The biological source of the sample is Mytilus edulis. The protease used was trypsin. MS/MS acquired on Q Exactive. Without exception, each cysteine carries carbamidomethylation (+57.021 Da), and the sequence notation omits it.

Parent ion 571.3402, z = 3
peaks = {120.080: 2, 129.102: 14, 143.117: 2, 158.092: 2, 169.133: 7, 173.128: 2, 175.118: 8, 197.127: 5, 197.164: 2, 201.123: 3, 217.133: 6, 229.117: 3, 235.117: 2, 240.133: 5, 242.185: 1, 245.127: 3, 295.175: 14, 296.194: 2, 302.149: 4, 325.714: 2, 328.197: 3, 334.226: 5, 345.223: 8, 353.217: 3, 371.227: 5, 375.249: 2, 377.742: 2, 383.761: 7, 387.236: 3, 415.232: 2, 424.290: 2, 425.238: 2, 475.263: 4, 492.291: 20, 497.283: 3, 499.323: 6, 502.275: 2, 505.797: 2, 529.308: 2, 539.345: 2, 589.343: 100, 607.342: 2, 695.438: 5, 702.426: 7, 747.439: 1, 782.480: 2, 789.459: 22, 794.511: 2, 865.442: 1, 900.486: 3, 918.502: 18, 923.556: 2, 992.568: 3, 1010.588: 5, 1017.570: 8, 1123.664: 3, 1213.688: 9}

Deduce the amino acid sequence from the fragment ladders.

The precursor m/z of 571.3402 at charge 3+ translates to a neutral mass of 1710.999 Da.

y series from the C-terminal end, starting value H2O + H+ (19.018):
y1 175.118: +156.100 = R
y3 345.223: +170.105 = possibly A + V, or G + L/I
y4 492.291: +147.068 = F
y5 589.343: +97.052 = P
y6 702.426: +113.083 = L/I
y7 789.459: +87.033 = S
y8 918.502: +129.043 = E
y9 1017.570: +99.068 = V
y11 1213.688: +196.118 = possibly P + V
Taking the last y ion from MH+ leaves 498.32 = a stretch of undetermined residues

b series, read from the N-terminus, starting from a proton (1.007):
b2 242.185: +241.178 = possibly K + L/I
b3 371.227: +129.042 = E
b4 499.323: +128.096 = K
b6 695.438: +196.115 = possibly P + V
b7 794.511: +99.073 = V
b8 923.556: +129.045 = E
b9 1010.588: +87.032 = S
b10 1123.664: +113.076 = L/I

Partial sequence: [241.178]EK[196.115]VESLPF[170.105]R. I and L are not distinguished.

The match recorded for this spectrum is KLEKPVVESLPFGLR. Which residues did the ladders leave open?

The gap of 241.178 is KL, calculated 241.179.
The gap of 196.115 is PV, calculated 196.121.
The gap of 170.105 is GL, calculated 170.106.
Calculated mass 1711.003 Da; observed 1710.999 Da.

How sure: 99%
Fragment annotation:
ion	m/z
y1	175.12
y3	345.22
y4	492.29
y5	589.34
y5^2	295.18
y6	702.43
y7	789.46
y8	918.50
y9	1017.57
y11	1213.69
y11^2	607.34
b2	242.19
b3	371.23
b4	499.32
b6	695.44
b7	794.51
b8	923.56
b9	1010.59
b9^2	505.80
b10	1123.66
y1-NH3	158.09
y3-NH3	328.20
y4-NH3	475.26
y8-H2O	900.49
b3-H2O	353.22
b9-H2O	992.57
b9-NH3^2	497.28
internal PV-CO	169.13
internal SL-CO	173.13
internal PV	197.13
internal SL	201.12
internal PF-CO	217.13
internal VE	229.12
internal PF	245.13
internal PVV	296.19
internal PFG	302.15
internal LPFG	415.23
internal KPVV	424.29
internal PVVE	425.24
immonium F	120.08